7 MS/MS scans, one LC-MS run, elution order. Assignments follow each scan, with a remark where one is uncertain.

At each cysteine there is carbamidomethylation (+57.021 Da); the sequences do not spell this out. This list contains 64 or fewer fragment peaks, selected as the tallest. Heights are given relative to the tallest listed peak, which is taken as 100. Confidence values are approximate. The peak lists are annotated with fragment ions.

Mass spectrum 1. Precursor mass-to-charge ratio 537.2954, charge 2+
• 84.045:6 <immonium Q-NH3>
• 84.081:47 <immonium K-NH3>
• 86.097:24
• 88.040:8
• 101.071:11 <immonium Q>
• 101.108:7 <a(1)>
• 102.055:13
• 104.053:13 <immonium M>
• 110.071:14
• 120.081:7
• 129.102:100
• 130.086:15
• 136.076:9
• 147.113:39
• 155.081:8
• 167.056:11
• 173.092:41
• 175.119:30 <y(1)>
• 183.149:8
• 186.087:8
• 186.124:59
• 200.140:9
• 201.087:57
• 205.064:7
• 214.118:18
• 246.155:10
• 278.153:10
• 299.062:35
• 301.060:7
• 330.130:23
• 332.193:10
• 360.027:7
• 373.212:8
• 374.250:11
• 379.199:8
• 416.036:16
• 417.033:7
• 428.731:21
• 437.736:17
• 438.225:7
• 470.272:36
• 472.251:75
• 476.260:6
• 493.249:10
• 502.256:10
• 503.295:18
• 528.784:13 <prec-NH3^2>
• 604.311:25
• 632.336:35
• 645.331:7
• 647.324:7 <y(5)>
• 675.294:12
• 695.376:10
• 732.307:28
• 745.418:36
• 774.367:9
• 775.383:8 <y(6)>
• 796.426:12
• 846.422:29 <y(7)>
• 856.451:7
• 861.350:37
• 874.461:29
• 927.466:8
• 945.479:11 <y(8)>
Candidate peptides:
* KVAQMVQNR (likely, 80%)
* VVRDPQTMK (long shot, 10%)
Different peptides fit this precursor.
Measured neutral mass: 1072.576 Da
Another precursor seems to contribute: AEELEEAKR/2 at m/z 537.78, with b(2) (201.087); b(3) (330.130); y(3) (374.250); y(5) (632.336); y(6) (745.418); y(7) (874.461)

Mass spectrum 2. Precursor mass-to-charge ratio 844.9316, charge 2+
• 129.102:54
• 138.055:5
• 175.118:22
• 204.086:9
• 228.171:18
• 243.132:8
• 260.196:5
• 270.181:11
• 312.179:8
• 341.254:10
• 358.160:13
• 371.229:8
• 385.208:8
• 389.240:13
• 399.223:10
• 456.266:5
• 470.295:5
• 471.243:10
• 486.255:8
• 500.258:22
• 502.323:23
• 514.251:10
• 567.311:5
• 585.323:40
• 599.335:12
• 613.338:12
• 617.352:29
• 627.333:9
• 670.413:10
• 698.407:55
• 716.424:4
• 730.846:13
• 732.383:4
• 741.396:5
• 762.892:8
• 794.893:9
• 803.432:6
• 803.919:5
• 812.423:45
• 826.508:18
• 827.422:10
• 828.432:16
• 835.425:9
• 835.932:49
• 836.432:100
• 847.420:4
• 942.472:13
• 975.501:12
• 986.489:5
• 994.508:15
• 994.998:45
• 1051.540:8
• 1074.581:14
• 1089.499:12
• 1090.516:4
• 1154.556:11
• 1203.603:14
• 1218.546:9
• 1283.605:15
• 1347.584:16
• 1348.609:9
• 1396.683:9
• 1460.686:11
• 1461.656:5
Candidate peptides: no reliable match
Measured neutral mass: 1687.849 Da

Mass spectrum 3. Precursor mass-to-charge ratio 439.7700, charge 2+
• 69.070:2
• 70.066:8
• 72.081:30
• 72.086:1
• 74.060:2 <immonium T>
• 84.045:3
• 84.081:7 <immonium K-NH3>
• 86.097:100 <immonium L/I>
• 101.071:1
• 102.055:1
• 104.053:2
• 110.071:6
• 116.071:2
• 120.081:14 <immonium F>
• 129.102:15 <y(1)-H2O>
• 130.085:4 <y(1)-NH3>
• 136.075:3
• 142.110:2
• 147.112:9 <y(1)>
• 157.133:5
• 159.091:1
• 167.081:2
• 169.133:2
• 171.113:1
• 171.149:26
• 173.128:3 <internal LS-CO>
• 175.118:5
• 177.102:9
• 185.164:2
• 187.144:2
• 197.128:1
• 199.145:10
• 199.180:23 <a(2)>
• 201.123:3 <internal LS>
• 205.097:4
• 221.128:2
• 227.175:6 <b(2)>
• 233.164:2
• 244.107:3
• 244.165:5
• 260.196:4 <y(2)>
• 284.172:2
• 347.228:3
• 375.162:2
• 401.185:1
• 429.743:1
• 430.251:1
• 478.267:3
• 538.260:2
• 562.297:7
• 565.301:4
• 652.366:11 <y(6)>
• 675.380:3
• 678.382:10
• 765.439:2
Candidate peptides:
* ILSGTFLK (toss-up, 60%)
Measured neutral mass: 877.525 Da

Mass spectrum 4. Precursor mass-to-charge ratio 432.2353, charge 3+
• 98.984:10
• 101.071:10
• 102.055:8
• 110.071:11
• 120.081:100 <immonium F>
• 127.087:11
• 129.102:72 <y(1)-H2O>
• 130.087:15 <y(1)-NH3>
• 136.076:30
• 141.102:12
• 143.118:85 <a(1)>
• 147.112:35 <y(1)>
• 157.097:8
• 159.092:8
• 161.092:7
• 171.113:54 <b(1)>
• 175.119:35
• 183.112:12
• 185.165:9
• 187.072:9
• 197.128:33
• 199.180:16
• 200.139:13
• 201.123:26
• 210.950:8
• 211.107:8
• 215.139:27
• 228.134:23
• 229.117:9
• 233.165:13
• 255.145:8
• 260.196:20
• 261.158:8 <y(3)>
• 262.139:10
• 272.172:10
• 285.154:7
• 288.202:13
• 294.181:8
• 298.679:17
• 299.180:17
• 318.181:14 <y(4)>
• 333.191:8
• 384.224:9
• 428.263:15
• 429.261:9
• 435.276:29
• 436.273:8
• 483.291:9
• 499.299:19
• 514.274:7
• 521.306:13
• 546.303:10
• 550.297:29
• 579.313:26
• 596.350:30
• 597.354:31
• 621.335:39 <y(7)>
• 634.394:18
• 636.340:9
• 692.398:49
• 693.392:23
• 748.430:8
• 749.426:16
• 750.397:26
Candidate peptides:
* [+42.0106]-KMMKIGFVGGGK (long shot, 30%)
Measured neutral mass: 1293.684 Da
Another precursor seems to contribute: GVQVVVIPAGVPR/3 at m/z 430.93, with b(2) (157.097); y(1) (175.119); y(2) (272.172); b(3) (285.154); b(4) (384.224); y(4) (428.263); b(5) (483.291); y(5) (499.299); y(6) (596.350)

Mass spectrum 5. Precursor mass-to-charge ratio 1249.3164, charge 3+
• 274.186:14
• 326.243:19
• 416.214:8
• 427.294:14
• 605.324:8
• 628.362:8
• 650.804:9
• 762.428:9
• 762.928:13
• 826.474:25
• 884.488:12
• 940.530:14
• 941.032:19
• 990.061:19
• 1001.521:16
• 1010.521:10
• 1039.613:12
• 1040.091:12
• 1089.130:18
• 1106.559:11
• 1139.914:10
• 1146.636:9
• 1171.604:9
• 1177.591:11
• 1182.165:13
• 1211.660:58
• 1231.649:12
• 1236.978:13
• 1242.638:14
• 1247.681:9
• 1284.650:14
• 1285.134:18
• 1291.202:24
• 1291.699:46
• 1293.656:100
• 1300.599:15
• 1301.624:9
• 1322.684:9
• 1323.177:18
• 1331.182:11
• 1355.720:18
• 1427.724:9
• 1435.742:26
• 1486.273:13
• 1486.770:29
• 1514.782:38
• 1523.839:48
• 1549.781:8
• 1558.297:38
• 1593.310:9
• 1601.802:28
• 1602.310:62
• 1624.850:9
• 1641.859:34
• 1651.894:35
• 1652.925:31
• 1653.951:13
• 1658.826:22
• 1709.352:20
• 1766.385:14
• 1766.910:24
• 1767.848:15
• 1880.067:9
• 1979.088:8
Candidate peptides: no peptide assigned
Measured neutral mass: 3744.927 Da

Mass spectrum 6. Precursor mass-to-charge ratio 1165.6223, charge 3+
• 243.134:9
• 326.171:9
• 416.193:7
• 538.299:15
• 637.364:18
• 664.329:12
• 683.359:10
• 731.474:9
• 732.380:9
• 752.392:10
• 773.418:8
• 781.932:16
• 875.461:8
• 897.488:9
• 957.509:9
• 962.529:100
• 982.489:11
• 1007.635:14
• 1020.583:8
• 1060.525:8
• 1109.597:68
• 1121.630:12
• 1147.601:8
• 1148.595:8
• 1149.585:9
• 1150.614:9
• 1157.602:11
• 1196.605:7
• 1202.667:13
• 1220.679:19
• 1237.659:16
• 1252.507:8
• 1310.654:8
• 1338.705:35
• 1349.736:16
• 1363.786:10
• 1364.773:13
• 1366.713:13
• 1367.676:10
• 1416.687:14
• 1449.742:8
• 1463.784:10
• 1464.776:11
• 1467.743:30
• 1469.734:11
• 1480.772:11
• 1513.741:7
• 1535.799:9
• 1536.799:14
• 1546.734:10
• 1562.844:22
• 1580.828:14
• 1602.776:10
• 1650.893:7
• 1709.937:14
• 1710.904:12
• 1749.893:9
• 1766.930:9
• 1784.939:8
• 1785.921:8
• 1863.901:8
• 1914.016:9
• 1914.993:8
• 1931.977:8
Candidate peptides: not identified
Measured neutral mass: 3493.845 Da
Some peaks fit a peptide that may have been co-isolated: SIIGLLQSHATVENVFGFLETQFPIDVSYLR/3 at m/z 1165.29, with y(4) (538.299); y(5) (637.364); y(6) (752.392); y(8) (962.529); b(10) (1020.583); y(9) (1109.597); b(11) (1121.630); y(10) (1237.659); y(11) (1338.705); b(13) (1349.736); b(14) (1463.784); y(12) (1467.743); b(15) (1562.844); y(13) (1580.828); b(18) (1914.016)

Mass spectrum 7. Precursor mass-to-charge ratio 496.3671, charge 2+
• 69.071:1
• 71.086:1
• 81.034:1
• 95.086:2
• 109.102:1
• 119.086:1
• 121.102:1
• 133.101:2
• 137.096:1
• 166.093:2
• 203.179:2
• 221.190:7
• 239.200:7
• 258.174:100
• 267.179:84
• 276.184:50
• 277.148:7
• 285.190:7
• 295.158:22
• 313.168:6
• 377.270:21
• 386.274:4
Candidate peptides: unknown
Measured neutral mass: 990.720 Da

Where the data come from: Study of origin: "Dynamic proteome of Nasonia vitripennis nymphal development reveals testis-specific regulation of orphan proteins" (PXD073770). The analysed material came from Nasonia vitripennis. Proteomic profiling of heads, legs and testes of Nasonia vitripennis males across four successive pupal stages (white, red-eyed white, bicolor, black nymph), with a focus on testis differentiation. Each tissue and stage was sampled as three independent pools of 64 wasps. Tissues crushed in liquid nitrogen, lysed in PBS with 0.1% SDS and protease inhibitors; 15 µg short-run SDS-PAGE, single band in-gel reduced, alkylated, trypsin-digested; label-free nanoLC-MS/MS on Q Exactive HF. The peptides come from proteins digested with trypsin. MS instrument: Q Exactive HF.